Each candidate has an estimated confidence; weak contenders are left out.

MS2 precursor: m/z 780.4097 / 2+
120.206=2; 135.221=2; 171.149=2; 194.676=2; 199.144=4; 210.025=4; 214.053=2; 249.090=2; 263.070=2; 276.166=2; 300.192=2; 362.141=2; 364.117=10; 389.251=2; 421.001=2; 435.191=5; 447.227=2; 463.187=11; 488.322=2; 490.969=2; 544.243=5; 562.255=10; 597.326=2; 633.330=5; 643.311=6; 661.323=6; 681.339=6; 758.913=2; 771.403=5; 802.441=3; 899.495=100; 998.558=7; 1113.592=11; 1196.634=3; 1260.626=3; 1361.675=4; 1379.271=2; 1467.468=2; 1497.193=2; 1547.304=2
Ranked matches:
#1 VVTM[Oxidation]DVPGQEVITR (99%)
Modified residues: oxidation on M4; Backbone bonds with an ion: 9 of 13; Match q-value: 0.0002; Protein: SPFH domain protein (cbdbA831, A0A916KMH1); Location: 68-81; Observed mass: 1558.805 Da; Order not fixed by the main ion series: G8-E10, T13-R14
Peaks accounted for: 276.166 -> y2, 389.251 -> y3, 488.322 -> y4, 802.441 -> y7, 899.495 -> y8, 998.558 -> y9, 1113.592 -> y10, 1260.626 -> y11, 1361.675 -> y12, 681.339 -> y12++, 199.144 -> b2, 300.192 -> b3, 447.227 -> b4, 562.255 -> b5, 661.323 -> b6, 1196.634 -> y11-CH4SO, 544.243 -> b5-H2O, 597.326 -> b6-CH4SO, 643.311 -> b6-H2O, 171.149 -> a2, 633.330 -> a6, 771.403 -> parent-H2O++, 249.090 -> internal-TM[Oxidation], 263.070 -> internal-M[Oxidation]D, 362.141 -> internal-M[Oxidation]DV, 364.117 -> internal-TM[Oxidation]D, 463.187 -> internal-VTM[Oxidation]D

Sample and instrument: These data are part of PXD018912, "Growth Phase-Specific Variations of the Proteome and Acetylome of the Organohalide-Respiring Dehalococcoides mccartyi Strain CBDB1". Species: Dehalococcoides mccartyi CBDB1. Recorded for this sample: strain: CBDB1; material: cells; medium: carbonate-buffered synthetic medium with acetate, hydrogen and 1,2,3-trichlorobenzene. The digesting enzyme was trypsin.